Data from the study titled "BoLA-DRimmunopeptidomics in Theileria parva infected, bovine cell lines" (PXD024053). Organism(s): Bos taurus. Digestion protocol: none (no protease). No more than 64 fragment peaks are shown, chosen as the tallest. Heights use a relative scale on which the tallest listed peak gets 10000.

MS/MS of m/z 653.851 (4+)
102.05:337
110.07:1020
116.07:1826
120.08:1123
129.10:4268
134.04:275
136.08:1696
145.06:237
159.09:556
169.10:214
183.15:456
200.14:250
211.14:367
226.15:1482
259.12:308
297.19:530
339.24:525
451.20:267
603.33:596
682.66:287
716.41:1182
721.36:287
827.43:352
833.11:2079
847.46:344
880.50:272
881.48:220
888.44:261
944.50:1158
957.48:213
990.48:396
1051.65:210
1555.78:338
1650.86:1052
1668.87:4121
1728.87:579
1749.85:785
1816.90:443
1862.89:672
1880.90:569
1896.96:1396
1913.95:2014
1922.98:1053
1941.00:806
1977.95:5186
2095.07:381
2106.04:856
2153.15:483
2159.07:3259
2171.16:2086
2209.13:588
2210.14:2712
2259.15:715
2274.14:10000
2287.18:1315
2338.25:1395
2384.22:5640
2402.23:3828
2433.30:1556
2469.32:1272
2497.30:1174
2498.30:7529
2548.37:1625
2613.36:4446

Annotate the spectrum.
y1+ at 116.07, y5+ at 603.33, y6+ at 716.41, y8+ at 944.50, y15+ at 1749.85, y16+ at 1880.90, y17+ at 1977.95, y18+ at 2106.04, y20+ at 2274.14, y21+ at 2402.23, b2+ at 211.14, b3+ at 339.24, b15+ at 1668.87, b17+ at 1896.96, b21+ at 2384.22, b22+ at 2497.30, b22+++ at 833.11, y8-CH4SO+ at 880.50, y16-CH4SO+ at 1816.90, y16-H2O+ at 1862.89, y17-CH4SO+ at 1913.95, y19-H2O+ at 2159.07, y20-CH4SO+ at 2210.14, b15-H2O+ at 1650.86, b22-CH4SO+ at 2433.30, a2+ at 183.15, a22+ at 2469.32, int PA at 169.10, int AK at 200.14, int PK at 226.15, int KPA at 297.19

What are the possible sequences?
1) LPKPAKPMSQMRMATPMLM[+15.9949]RALP (99%)

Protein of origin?
Ia antigen-associated invariant chain (CD74, A0A3Q1MEG8), residues 81 to 103; the same sequence is also encoded elsewhere (other genes: 1).

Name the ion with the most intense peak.
m/z 2274.14, ion y20+, the last 20 residues (PAKPMSQMRMATPMLMRALP), charge 1+.

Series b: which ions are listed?
b2, b3, b15, b17, b21 and b22.